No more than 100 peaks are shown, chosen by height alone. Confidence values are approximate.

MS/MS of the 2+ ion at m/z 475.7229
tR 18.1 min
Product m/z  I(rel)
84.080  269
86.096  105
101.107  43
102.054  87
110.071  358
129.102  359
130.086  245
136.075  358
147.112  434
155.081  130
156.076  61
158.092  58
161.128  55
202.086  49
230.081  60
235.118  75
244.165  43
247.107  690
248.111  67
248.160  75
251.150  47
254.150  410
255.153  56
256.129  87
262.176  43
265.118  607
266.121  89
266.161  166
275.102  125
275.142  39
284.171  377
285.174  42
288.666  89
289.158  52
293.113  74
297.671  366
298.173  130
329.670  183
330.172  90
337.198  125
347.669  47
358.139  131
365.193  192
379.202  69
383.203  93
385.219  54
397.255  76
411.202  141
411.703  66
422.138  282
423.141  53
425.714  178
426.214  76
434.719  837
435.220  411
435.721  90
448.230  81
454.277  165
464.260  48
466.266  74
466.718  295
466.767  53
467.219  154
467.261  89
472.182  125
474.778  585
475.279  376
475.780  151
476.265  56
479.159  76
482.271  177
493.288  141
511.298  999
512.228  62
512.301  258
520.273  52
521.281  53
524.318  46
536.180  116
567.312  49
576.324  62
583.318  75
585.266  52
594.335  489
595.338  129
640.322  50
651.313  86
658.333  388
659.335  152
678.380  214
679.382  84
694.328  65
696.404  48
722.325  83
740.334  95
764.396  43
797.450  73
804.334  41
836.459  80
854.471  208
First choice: EYM[Oxidation]GGLHK
Match probability: 99%
Other contenders: none found
PTMs: oxidation on M3; Formula: C41H63N11O13S; Calculated mass: 949.4328 Da; Precursor error: -1.6 ppm; Cleavages seen: 7 of 7; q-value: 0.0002; Residues the ladder does not order: none
Assigned peaks: 511.298 (y5), 265.118 (a2), 594.335 (y6-CH4SO), 147.112 (y1), 658.333 (y6), 284.171 (y2), 297.671 (y6-CH4SO++), 129.102 (y1-H2O), 136.075 (Imm-Y), 110.071 (Imm-H), 466.718 (precursor-H2O++), 422.138 (b3-H2O), 84.080 (Imm-K-NH3), 512.301 (y5 isotope), 130.086 (y1-NH3), 365.193 (int(GGLH)), 329.670 (y6++), 266.161 (y2-H2O), 454.277 (y4), 467.219 (precursor-H2O++ isotope), 659.335 (y6 isotope), 411.202 (y7++), 298.173 (y6-CH4SO++ isotope), 595.338 (y6-CH4SO isotope), 275.102 (b2-H2O), 536.180 (b5-H2O), 86.096 (Imm-L/I), 740.334 (b7-CH4SO), 330.172 (y6++ isotope), 266.121 (a2 isotope), 102.054 (a1), 479.159 (b4-H2O), 397.255 (y3), 293.113 (b2), 379.202 (y7-CH4SO++), 411.703 (y7++ isotope), 423.141 (b3-H2O isotope), 251.150 (int(LH)), 101.107 (Imm-K), 285.174 (y2 isotope), 804.334 (b7)

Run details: organism=Prevotella intermedia ATCC 25611 = DSM 20706. Sample details: strain: ATCC 25611. The enzyme used for digestion was trypsin. MS/MS acquired on Orbitrap Fusion Lumos.